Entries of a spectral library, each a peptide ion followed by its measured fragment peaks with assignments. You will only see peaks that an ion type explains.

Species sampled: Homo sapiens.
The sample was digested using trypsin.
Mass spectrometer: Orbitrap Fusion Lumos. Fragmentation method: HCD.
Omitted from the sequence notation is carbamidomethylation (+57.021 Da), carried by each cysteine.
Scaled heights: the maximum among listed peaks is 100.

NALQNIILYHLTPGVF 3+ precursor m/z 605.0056
<pre>
1394.7841	12.9 b12
1377.7634	3.9 b12-NH3
1293.7301	3.2 b11
863.4943	2.6 b8-NH3
774.9332	4.8 b14²⁺
767.4419	3.4 b7
750.4157	4.2 b7-NH3
697.8950	5.3 b12²⁺
654.3593	14.2 b6
637.3326	10.3 b6-NH3
541.2749	9.0 b5
527.3021	3.9 internal ILYH
524.2499	6.1 b5-NH3
515.2611	4.8 internal YHLT
469.2782	3.0 internal LQNI
427.2286	3.7 b4
419.2300	17.8 y4
414.2150	4.3 internal LYH
356.1944	8.5 internal LQN
352.2003	3.0 internal HLT
299.1718	28.0 b3
282.1454	4.1 b3-NH3
281.1602	2.7 b3-H2O
271.1768	2.8 a3
265.1556	6.2 y2
254.1504	15.6 internal PGV
243.1092	2.0 internal QN
242.1502	6.3 internal LQ
215.1390	3.5 internal LT
186.0875	15.8 b2
166.0863	100.0 y1
158.0925	15.2 a2
155.0816	14.6 internal PG
</pre>
How sure: 99%